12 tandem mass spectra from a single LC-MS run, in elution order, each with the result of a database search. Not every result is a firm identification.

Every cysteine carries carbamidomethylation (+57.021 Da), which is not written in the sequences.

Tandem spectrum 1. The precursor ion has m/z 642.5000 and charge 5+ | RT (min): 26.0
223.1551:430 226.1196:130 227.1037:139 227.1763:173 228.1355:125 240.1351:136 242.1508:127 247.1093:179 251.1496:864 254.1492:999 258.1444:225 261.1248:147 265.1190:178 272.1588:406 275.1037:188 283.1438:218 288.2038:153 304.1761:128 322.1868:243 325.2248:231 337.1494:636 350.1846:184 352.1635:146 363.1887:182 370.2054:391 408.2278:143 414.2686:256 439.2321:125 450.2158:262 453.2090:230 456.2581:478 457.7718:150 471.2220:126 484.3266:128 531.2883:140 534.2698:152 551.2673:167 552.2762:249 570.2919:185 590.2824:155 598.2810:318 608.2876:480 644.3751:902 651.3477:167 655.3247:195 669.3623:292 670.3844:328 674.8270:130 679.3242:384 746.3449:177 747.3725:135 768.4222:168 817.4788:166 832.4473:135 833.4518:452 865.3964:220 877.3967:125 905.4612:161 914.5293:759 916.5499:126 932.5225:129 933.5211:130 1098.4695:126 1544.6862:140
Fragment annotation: 223.1551 a2, 251.1496 b2, 258.1444 y2-H2O, 322.1868 b6++, 363.1887 y3, 450.2158 y4, 551.2673 y5, 590.2824 y6-H2O, 608.2876 y6, 679.3242 y7, 865.3964 y9, 905.4612 b8
Top candidate: HLHALAFDSRPSHEMTDGLVEGEAGTSSEK, probability 90%
Calculated monoisotopic mass: 3207.4891 Da
Explained intensity: 23%
Protein's organism: Homo sapiens

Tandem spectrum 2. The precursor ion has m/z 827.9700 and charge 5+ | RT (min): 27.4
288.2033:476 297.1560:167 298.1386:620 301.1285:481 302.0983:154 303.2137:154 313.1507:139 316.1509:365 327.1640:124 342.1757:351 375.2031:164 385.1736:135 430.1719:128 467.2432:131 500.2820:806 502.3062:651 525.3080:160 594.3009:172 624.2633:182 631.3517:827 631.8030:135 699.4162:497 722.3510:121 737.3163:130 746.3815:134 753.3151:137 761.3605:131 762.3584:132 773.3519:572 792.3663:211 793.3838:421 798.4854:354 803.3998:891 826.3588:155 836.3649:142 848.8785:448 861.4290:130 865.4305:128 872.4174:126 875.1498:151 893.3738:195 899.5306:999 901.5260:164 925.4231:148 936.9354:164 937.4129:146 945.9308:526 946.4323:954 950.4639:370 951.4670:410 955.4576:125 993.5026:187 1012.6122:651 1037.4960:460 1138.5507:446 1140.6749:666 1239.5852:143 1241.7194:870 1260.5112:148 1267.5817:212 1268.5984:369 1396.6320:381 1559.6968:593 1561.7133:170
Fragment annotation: 302.0983 ADD internal, 303.2137 y2, 375.2031 b3, 430.1719 HYE internal, 502.3062 y4, 631.3517 y5, 746.3815 y6, 753.3151 PPHYEE internal, 803.3998 y7, 848.8785 y14++, 936.9354 y16-H2O++, 937.4129 y16-NH3++, 945.9308 y16++, 946.4323 y16++ iso1, 950.4639 y8, 951.4670 y8 iso1, 1037.4960 y9, 1138.5507 y10, 1267.5817 y11, 1396.6320 y12, 1559.6968 y13
Top candidate: FQVSVINENHESSAAADDNTDPPHYEETSFGDEAQKR at M+1, probability 85%
Calculated monoisotopic mass: 4133.8111 Da
Explained intensity: 40%
Protein's organism: Homo sapiens

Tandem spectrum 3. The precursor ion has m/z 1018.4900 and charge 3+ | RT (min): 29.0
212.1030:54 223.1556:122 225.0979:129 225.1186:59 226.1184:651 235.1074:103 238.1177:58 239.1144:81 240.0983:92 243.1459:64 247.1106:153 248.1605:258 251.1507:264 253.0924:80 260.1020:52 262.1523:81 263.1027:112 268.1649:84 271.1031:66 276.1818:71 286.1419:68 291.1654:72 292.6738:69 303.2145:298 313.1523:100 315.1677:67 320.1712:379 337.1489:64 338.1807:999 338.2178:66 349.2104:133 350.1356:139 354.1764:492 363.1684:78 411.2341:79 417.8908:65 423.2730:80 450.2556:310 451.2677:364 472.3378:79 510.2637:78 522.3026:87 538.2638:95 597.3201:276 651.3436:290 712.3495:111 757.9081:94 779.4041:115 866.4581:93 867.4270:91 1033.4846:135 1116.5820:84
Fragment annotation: 212.1030 NP internal, 223.1556 HI-CO internal, 225.0979 SH internal, 226.1184 PQ internal, 235.1074 SF internal, 248.1605 y2, 251.1507 HI internal, 263.1027 FD internal, 313.1523 QSP internal, 320.1712 b3-H2O, 338.1807 b3, 349.2104 y3, 350.1356 SFD internal, 354.1764 PQQ internal, 423.2730 a4, 450.2556 y4, 451.2677 b4, 522.3026 b5, 597.3201 y5, 651.3436 b6, 712.3495 y6, 779.4041 b7, 1033.4846 y9
Top candidate: ISHIAEQSPSAGSSSNPQQISSFDFTTTK at M+1, probability 90%
Calculated monoisotopic mass: 3051.4421 Da
Explained intensity: 70%
Protein's organism: Homo sapiens

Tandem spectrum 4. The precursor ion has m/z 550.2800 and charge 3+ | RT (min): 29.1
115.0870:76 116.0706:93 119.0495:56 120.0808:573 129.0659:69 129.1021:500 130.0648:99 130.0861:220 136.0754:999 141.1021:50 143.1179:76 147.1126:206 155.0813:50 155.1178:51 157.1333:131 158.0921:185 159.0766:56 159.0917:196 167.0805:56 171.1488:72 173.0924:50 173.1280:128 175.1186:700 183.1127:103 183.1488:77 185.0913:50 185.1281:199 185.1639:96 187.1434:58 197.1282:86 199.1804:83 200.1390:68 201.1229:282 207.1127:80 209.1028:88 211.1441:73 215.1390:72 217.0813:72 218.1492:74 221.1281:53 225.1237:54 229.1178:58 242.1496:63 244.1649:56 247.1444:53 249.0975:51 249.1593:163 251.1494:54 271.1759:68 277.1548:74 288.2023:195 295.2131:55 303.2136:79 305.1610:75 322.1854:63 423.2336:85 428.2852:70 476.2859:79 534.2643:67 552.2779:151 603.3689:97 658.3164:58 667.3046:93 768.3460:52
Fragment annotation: 120.0808 immonium F, 136.0754 immonium Y, 157.1333 AL-CO internal, 158.0921 y1-NH3, 175.1186 y1, 183.1127 b2-NH3, 185.1281 AL internal, 200.1390 b2, 217.0813 TD internal, 242.1496 LQ internal, 249.1593 LY-CO internal, 277.1548 LY internal, 295.2131 b3-H2O, 305.1610 y2-NH3, 322.1854 y2, 423.2336 y3, 476.2859 b4, 534.2643 y4-H2O, 552.2779 y4, 667.3046 y5, 768.3460 y6
Top candidate: KALYLQYTDETFR at M+1, probability 45% or KALYLQ[Deamidated]YTDETFR, probability 45%
Protein's organism: Homo sapiens

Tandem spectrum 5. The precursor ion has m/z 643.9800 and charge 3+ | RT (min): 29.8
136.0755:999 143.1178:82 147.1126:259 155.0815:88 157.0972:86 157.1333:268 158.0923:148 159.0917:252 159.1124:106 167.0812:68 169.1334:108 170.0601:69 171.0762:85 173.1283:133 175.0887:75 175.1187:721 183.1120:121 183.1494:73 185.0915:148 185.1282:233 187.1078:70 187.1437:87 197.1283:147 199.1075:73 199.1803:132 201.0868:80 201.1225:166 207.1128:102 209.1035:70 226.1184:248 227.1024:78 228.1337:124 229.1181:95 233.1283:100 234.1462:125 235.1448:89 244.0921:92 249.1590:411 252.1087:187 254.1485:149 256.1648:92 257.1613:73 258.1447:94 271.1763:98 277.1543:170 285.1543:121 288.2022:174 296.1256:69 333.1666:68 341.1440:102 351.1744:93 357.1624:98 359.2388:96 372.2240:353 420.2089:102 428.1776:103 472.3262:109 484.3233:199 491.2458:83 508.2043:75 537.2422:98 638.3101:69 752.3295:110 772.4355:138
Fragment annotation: 157.0972 a2, 158.0923 y1-NH3, 167.0812 b2-H2O, 175.1187 y1, 185.0915 b2, 271.1763 y2-NH3, 288.2022 y2, 296.1256 b3-H2O, 341.1440 PEN internal, 359.2388 y3, 428.1776 b4, 472.3262 y4, 508.2043 b5-NH3, 638.3101 parent-NH3+++, 772.4355 y7
Top candidate: SPENPMQVSSTGNELAIR, probability 90%
Calculated monoisotopic mass: 1928.9262 Da
Explained intensity: 23%
Protein's organism: Homo sapiens

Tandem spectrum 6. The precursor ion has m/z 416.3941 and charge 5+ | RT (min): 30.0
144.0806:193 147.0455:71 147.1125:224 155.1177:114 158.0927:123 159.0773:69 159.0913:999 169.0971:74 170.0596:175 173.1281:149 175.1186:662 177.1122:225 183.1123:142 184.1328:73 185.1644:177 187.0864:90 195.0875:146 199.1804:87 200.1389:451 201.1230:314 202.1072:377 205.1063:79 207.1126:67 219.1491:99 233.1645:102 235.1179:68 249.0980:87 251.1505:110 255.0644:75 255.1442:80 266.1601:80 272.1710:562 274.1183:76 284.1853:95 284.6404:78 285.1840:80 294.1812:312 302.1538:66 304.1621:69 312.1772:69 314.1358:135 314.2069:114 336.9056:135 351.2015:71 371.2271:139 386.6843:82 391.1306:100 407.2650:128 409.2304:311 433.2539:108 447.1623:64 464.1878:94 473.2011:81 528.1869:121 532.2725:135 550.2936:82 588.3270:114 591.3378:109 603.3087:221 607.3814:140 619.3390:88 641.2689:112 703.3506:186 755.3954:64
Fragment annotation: 158.0927 y1-NH3, 159.0913 immonium W, 175.1186 y1, 255.1442 y2-NH3, 272.1710 y2, 386.6843 y6-NH3++, 391.1306 b3, 409.2304 y3, 464.1878 b4-CH4SO, 528.1869 b4, 603.3087 y5, 641.2689 b5
Top candidate: M[Oxidation]NEHLLFWSDWGHHPR, probability 90%
Calculated monoisotopic mass: 2076.9377 Da
Explained intensity: 34%
Protein's organism: Homo sapiens

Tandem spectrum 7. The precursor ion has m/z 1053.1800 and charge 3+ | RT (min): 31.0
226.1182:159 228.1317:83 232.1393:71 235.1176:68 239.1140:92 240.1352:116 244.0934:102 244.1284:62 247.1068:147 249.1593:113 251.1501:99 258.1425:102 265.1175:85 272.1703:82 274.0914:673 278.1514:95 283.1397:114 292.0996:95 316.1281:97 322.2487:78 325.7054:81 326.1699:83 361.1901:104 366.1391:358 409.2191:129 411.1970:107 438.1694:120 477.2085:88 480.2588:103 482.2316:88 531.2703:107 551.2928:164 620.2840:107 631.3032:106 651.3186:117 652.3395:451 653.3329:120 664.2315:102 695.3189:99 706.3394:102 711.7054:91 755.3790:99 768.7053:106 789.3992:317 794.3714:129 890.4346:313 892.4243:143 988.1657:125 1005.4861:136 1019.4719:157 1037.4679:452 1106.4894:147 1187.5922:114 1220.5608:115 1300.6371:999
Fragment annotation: 226.1182 PGA internal, 228.1317 VQ internal, 239.1140 TH internal, 240.1352 b3-H2O, 244.0934 QD internal, 244.1284 SGV internal, 247.1068 YT-H2O internal, 258.1425 b3, 265.1175 YT internal, 283.1397 PGAG internal, 409.2191 y3, 411.1970 THTA internal, 438.1694 QDGH internal, 480.2588 y4, 551.2928 y5, 652.3395 y6, 706.3394 y14-H2O++, 789.3992 y7, 794.3714 b8, 890.4346 y8, 1037.4679 b10, 1220.5608 b12-NH3, 1300.6371 y13
Top candidate: LSGVQDGHQDISLLYTEPGAGQTHTAASFR at M+1, probability 90%
Calculated monoisotopic mass: 3155.5272 Da
Explained intensity: 52%
Protein's organism: Homo sapiens

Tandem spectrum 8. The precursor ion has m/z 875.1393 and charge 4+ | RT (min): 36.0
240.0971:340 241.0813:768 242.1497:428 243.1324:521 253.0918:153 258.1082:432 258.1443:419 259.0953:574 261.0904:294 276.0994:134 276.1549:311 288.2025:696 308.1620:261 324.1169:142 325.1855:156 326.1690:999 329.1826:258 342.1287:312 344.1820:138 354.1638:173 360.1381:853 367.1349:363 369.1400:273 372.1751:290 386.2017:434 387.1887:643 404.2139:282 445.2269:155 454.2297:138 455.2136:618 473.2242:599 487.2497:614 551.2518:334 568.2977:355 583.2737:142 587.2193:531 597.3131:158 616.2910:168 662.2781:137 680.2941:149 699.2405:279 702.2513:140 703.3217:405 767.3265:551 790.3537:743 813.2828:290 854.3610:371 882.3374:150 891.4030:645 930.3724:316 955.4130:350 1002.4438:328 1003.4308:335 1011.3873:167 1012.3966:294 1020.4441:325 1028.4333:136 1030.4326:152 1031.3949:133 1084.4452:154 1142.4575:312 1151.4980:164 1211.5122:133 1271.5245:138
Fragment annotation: 258.1443 y2-H2O, 276.1549 y2, 326.1690 b3-H2O, 329.1826 QTV internal, 342.1287 TEE-H2O internal, 344.1820 b3, 354.1638 EEL-H2O internal, 360.1381 TEE internal, 367.1349 HDN internal, 372.1751 EEL internal, 386.2017 y3-H2O, 387.1887 y3-NH3, 404.2139 y3, 445.2269 a4, 455.2136 b4-H2O, 473.2242 b4, 487.2497 y4-CH4SO, 551.2518 y4, 568.2977 b5-H2O, 616.2910 y5-CH4SO, 662.2781 y5-H2O, 680.2941 y5, 767.3265 y6, 854.3610 y7, 891.4030 y8-CH4SO, 955.4130 y8, 1020.4441 y9-CH4SO, 1084.4452 y9, 1151.4980 y10-CH4SO
Top candidate: LTEELQTVENGYHDNPTLEVMETSSEM[Oxidation]QEK, probability 90%
Calculated monoisotopic mass: 3496.5498 Da
Explained intensity: 51%
Protein's organism: Homo sapiens

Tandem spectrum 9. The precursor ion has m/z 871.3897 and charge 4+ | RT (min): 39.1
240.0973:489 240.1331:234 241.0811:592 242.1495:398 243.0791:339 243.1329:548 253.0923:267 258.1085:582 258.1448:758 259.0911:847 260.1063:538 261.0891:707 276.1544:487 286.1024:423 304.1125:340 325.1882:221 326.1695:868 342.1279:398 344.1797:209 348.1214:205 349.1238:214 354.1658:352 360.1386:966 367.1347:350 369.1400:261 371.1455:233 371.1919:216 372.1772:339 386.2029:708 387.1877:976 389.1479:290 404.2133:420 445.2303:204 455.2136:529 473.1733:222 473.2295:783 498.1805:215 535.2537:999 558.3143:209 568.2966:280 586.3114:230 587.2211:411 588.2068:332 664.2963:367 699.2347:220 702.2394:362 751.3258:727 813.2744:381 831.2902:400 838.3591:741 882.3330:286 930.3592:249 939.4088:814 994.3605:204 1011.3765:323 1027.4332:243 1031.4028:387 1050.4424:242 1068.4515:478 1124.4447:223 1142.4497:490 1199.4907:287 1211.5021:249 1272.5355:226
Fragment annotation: 240.0973 QE-H2O internal, 241.0811 EE-H2O internal, 242.1495 LQ internal, 243.0791 ME-H2O internal, 243.1329 EL internal, 253.0923 HD internal, 258.1085 QE internal, 258.1448 y2-H2O, 259.0911 EE internal, 260.1063 MQ internal, 261.0891 ME internal, 276.1544 y2, 286.1024 SSE-H2O internal, 304.1125 SSE internal, 326.1695 b3-H2O, 342.1279 TEE-H2O internal, 344.1797 b3, 348.1214 SEM internal, 354.1658 EEL-H2O internal, 360.1386 TEE internal, 367.1347 HDN internal, 371.1919 ELQ internal, 372.1772 EEL internal, 386.2029 y3-H2O, 387.1877 y3-NH3, 389.1479 EMQ internal, 404.2133 y3, 455.2136 b4-H2O, 535.2537 y4, 558.3143 a5, 568.2966 b5-H2O, 586.3114 b5, 664.2963 y5, 751.3258 y6, 838.3591 y7, 939.4088 y8, 1050.4424 y9-H2O, 1068.4515 y9, 1199.4907 y10, 1211.5021 y21-H2O++
Top candidate: LTEELQTVEN[Deamidated]GYHDNPTLEVMETSSEMQEK, probability 65% or LTEELQTVENGYHDN[Deamidated]PTLEVMETSSEMQEK, probability 15% or LTEELQ[Deamidated]TVENGYHDNPTLEVMETSSEMQEK, probability 5%
Protein's organism: Homo sapiens

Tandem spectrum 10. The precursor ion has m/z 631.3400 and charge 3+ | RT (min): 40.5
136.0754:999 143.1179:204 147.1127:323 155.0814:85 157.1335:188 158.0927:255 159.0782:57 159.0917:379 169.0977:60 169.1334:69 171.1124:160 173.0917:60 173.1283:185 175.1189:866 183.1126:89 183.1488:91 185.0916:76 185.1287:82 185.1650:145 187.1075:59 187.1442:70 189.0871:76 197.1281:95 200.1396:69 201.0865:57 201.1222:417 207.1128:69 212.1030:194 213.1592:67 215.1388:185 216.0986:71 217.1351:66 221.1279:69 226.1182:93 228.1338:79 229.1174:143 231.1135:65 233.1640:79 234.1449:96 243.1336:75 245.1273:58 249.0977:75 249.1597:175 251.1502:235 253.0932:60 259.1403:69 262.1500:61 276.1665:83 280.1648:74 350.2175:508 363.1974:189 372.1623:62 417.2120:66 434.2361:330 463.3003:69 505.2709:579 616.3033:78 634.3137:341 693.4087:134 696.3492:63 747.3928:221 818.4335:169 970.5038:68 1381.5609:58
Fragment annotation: 157.1335 AL-CO internal, 158.0927 y1-NH3, 173.0917 EA-CO internal, 175.1189 y1, 185.1287 AL internal, 185.1650 a2, 187.1442 LT-CO internal, 189.0871 ST internal, 197.1281 LT-H2O internal, 201.0865 EA internal, 213.1592 b2, 215.1388 LT internal, 216.0986 NT internal, 243.1336 LE internal, 251.1502 IH internal, 259.1403 y2-NH3, 276.1665 y2, 350.2175 b3, 363.1974 y3, 417.2120 y4-NH3, 434.2361 y4, 463.3003 b4, 505.2709 y5, 616.3033 y6-H2O, 634.3137 y6, 693.4087 b6-H2O, 747.3928 y7, 818.4335 y8
Top candidate: VIHLTFNTFALEAASTR at M+1, probability 90%
Calculated monoisotopic mass: 1889.9999 Da
Explained intensity: 52%
Protein's organism: Homo sapiens

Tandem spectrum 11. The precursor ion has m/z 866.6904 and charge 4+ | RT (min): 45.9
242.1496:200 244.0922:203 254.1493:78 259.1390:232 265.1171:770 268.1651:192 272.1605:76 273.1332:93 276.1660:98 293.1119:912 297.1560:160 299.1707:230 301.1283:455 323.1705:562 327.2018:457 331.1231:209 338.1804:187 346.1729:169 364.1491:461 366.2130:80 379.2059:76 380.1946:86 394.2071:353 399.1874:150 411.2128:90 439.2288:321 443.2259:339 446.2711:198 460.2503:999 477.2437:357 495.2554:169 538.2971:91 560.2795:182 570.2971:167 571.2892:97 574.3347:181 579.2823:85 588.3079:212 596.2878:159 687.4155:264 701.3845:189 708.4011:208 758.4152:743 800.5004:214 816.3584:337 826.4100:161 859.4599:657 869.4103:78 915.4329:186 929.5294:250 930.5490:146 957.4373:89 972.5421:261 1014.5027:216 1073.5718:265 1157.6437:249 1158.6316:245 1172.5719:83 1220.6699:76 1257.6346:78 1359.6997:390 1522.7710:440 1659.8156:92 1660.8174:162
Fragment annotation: 242.1496 LQ internal, 254.1493 LGT-H2O internal, 259.1390 y2-NH3, 265.1171 a2, 272.1605 LGT internal, 273.1332 HY-CO internal, 276.1660 y2, 293.1119 b2, 297.1560 PQA internal, 299.1707 GLQ internal, 301.1283 HY internal, 323.1705 PPQ internal, 346.1729 y3-NH3, 364.1491 b3, 394.2071 PPQA internal, 443.2259 y4-NH3, 460.2503 y4, 495.2554 PPQAT internal, 570.2971 y5-H2O, 588.3079 y5, 758.4152 y7, 859.4599 y8, 972.5421 y9, 1220.6699 y11
Top candidate: YEALGTPGFHYVDVVPPQATTFTLTGLQPSTR, probability 90%
Calculated monoisotopic mass: 3462.7460 Da
Explained intensity: 52%
Protein's organism: Homo sapiens

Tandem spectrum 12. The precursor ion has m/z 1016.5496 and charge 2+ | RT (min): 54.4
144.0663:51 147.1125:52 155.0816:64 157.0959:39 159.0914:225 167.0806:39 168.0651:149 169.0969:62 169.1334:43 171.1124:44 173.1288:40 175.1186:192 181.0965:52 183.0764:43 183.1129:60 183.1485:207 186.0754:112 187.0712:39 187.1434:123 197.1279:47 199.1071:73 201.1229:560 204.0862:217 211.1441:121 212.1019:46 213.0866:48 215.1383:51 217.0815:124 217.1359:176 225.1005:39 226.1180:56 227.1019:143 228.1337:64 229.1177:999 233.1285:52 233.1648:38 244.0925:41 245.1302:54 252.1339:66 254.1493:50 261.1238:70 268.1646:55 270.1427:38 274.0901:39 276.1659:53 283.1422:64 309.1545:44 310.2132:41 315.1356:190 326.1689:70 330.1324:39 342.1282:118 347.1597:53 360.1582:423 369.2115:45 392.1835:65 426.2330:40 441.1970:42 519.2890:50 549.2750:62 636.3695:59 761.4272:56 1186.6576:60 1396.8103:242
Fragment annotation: 155.0816 GP internal, 159.0914 immonium W, 171.1124 LG internal, 175.1186 y1, 181.0965 PT-H2O internal, 183.1485 PL-CO internal, 199.1071 PT internal, 201.1229 a2, 211.1441 PL internal, 217.1359 LM-CO internal, 229.1177 b2, 233.1285 YP-CO internal, 245.1302 LM internal, 252.1339 PTA-H2O internal, 261.1238 YP internal, 268.1646 PLG internal, 270.1427 PTA internal, 276.1659 y2, 360.1582 b3, 369.2115 LGPT internal, 549.2750 y4, 761.4272 y6, 1186.6576 y11
Top candidate: DLMLYPLGPTAVVLSWTR, probability 90%
Calculated monoisotopic mass: 2031.0863 Da
Explained intensity: 56%
Protein's organism: Homo sapiens

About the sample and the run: Sample from Homo sapiens. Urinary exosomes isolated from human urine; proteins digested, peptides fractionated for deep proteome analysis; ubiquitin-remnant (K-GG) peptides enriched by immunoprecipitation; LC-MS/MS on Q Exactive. Sample details: material: urinary exosomes. The digestion used trypsin. The spectra were recorded with HCD fragmentation.